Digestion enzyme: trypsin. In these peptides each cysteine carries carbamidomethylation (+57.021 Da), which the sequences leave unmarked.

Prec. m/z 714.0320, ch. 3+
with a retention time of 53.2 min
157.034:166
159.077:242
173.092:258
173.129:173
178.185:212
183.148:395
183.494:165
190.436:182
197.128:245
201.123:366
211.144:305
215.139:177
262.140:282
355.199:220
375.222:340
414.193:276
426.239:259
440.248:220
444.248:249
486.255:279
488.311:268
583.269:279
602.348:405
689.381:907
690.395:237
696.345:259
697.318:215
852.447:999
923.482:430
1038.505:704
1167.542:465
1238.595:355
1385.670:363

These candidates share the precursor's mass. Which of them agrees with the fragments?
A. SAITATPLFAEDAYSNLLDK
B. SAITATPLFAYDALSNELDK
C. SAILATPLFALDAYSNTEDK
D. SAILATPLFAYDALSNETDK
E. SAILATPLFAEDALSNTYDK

Candidate A, SAITATPLFAEDAYSNLLDK. Per candidate, the matched b and y ions number 13 for A, 7 for B, 2 for C, 2 for D and 2 for E.

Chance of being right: 99%
Ion assignments: y7 852.447; y6 689.381; y9 1038.505; y10 1167.542; y8 923.482; y5 602.348; internal-PL-28 183.148; y12 1385.670; y11 1238.595; y3 375.222; internal-PL 211.144; y2 262.140; y4 488.311; b5-18 426.239; internal-TA 173.092; b5 444.248; internal-IT-18 197.128; b2 159.077; b4-18 355.199; internal-IT 215.139